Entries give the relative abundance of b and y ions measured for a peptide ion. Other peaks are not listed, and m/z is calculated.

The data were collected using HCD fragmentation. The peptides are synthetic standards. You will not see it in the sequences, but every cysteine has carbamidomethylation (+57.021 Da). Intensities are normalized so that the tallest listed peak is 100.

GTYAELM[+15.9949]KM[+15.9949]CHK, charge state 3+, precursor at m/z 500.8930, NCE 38
147.113 57 y(1)
159.076 100 b(2)
284.172 43 y(2)
322.140 5 b(3)
360.170 9 y(5)++
393.177 7 b(4)
433.688 26 y(6)++
444.202 50 y(3)
490.230 48 y(7)++
529.238 3 b(9)++
554.751 31 y(8)++
590.270 86 y(9)++
591.238 57 y(4)
671.801 22 y(10)++
719.333 55 y(5)
866.368 26 y(6)
979.452 14 y(7)
1108.495 5 y(8)

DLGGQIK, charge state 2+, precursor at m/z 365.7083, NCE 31
147.113 13 y(1)
229.118 8 b(2)
260.197 23 y(2)
445.277 9 y(4)
502.298 100 y(5)

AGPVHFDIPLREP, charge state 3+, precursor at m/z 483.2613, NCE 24
116.071 1 y(1)
129.066 34 b(2)
226.119 2 b(3)
305.161 1 b(6)++
325.187 1 b(4)
362.674 16 b(7)++
362.721 42 y(6)++
420.235 2 y(7)++
462.246 4 b(5)
514.298 17 y(4)
562.298 29 y(9)++
611.833 12 y(10)++
660.359 100 y(11)++
688.870 95 y(12)++
724.435 48 y(6)
839.462 6 y(7)
986.531 6 y(8)

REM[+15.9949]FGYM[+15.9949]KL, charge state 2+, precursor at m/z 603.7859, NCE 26
132.102 3 y(1)
260.197 55 y(2)
286.151 4 b(2)
319.142 5 b(5)++
400.673 8 b(6)++
407.232 13 y(3)
433.186 7 b(3)
474.191 11 b(7)++
538.239 23 b(8)++
580.255 9 b(4)
627.317 4 y(5)
637.276 20 b(5)
774.385 2 y(6)
800.340 62 b(6)
921.421 1 y(7)
947.375 100 b(7)
1075.470 4 b(8)

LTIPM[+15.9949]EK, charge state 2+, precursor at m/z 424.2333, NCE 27
147.113 1 y(1)
215.139 26 b(2)
260.625 2 y(4)++
276.155 2 y(2)
317.167 5 y(5)++
423.191 4 y(3)
520.244 100 y(4)
633.328 40 y(5)
734.375 22 y(6)

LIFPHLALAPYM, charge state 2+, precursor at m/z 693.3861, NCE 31
150.058 28 y(1)
227.175 23 b(2)
313.122 38 y(2)
410.174 100 y(3)
453.284 3 b(8)++
481.212 17 y(4)
488.803 8 b(9)++
537.329 10 b(10)++
608.355 6 b(5)
665.333 4 y(6)
721.440 18 b(6)
792.477 24 b(7)
905.561 37 b(8)
976.598 97 b(9)
1012.528 8 y(9)
1159.597 8 y(10)
1236.714 9 b(11)

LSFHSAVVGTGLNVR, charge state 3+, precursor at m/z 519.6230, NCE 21
175.119 3 y(1)
201.123 3 b(2)
251.161 3 y(4)++
274.187 3 y(2)
279.672 5 y(5)++
322.164 2 b(6)++
330.195 27 y(6)++
358.706 22 y(7)++
371.698 16 b(7)++
388.230 27 y(3)
408.240 19 y(8)++
421.232 23 b(8)++
449.743 14 b(9)++
457.775 1 y(9)++
485.251 3 b(4)
500.267 17 b(10)++
501.314 27 y(4)
528.777 6 b(11)++
558.336 93 y(5)
572.283 2 b(5)
585.319 2 b(12)++
642.341 1 b(13)++
643.320 14 b(6)
659.383 33 y(6)
678.873 3 y(13)++
691.875 1 b(14)++
716.405 100 y(7)
722.389 5 y(14)++
742.388 93 b(7)
815.473 13 y(8)
841.457 36 b(8)
898.478 20 b(9)
999.526 3 b(10)
1056.547 4 b(11)

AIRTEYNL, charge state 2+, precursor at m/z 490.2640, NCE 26
132.102 36 y(1)
185.128 8 b(2)
246.145 22 y(2)
286.164 3 b(5)++
341.230 10 b(3)
367.695 7 b(6)++
409.208 4 y(3)
424.717 24 b(7)++
442.277 3 b(4)
571.320 57 b(5)
734.383 82 b(6)
795.400 14 y(6)
848.426 100 b(7)

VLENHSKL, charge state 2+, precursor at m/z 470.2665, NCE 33
132.102 11 y(1)
213.160 42 b(2)
260.197 19 y(2)
347.229 19 y(3)
364.190 13 y(6)++
420.732 32 y(7)++
484.288 27 y(4)
593.304 6 b(5)
598.331 37 y(5)
727.373 100 y(6)
840.457 60 y(7)

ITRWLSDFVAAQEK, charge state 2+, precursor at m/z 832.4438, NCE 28
147.113 67 y(1)
276.155 33 y(2)
404.214 27 y(3)
475.251 55 y(4)
546.288 63 y(5)
559.803 27 b(9)++
595.322 43 b(10)++
792.425 75 y(7)
872.462 90 b(7)
1019.531 39 b(8)
1118.599 61 b(9)
1189.636 69 b(10)
1260.674 100 b(11)
1388.732 43 b(12)
1517.775 59 b(13)

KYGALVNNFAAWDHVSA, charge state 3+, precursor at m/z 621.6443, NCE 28
177.087 17 y(2)
276.155 2 y(3)
292.166 3 b(2)
316.692 3 b(6)++
357.664 11 y(6)++
373.713 5 b(7)++
393.182 13 y(7)++
413.214 18 y(4)
420.224 10 b(4)
428.701 4 y(8)++
430.735 40 b(8)++
502.235 4 y(9)++
504.269 29 b(9)++
533.308 33 b(5)
539.788 4 b(10)++
575.306 3 b(11)++
632.377 39 b(6)
714.321 56 y(6)
746.420 27 b(7)
785.358 100 y(7)
794.389 6 b(14)++
843.923 4 b(15)++
856.395 85 y(8)
860.462 76 b(8)
887.439 5 b(16)++
1003.463 10 y(9)
1007.531 10 b(9)
1078.568 5 b(10)
1149.605 4 b(11)

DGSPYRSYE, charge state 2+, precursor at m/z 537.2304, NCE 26
148.060 21 y(1)
173.056 15 b(2)
260.088 25 b(3)
311.124 6 y(2)
357.140 1 b(4)
398.156 2 y(3)
407.690 100 y(6)++
451.206 25 y(7)++
463.704 3 b(8)++
554.257 7 y(4)
676.305 4 b(6)
717.320 13 y(5)
763.337 5 b(7)
814.373 80 y(6)
901.405 6 y(7)
926.400 14 b(8)
958.427 3 y(8)